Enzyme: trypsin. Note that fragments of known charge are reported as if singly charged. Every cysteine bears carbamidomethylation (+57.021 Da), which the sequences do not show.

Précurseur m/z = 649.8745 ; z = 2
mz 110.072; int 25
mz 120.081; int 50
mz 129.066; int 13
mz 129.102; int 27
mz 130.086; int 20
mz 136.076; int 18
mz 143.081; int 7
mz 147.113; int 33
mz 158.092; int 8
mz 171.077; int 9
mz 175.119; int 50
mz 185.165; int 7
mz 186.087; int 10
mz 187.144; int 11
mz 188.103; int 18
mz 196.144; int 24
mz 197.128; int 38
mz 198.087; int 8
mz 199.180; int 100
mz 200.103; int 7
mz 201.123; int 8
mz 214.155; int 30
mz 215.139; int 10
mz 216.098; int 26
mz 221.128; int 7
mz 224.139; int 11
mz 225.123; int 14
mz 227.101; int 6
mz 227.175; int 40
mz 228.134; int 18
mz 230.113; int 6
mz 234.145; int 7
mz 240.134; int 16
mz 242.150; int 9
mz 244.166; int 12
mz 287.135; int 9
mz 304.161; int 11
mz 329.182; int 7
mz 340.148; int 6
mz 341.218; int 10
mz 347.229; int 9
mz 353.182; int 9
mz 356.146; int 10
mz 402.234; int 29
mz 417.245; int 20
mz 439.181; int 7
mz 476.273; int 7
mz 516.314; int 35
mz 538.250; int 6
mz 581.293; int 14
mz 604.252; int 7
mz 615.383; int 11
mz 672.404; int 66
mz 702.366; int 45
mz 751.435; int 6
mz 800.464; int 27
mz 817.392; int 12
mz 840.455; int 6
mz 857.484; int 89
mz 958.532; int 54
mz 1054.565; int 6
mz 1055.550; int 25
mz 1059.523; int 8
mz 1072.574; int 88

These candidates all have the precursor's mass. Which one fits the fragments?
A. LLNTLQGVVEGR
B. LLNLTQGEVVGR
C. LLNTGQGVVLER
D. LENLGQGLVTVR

(C)
A count of matched b and y ions gives 6 for A, 5 for B, 12 for C and 1 for D.

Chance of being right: 99%
Annotation: y1-NH3 = 158.092, y1 = 175.119, internal GQ = 186.087, internal NT-CO = 188.103, internal NT-H2O = 198.087, a2 = 199.180, internal NT = 216.098, b2 = 227.175, internal LN = 228.134, y2-NH3 = 287.135, y2 = 304.161, internal LNT = 329.182, b3 = 341.218, y3 = 417.245, y4 = 516.314, y5 = 615.383, y6 = 672.404, y7 = 800.464, y8-NH3 = 840.455, y8 = 857.484, y9 = 958.532, y10-H2O = 1054.565, y10-NH3 = 1055.550, y10 = 1072.574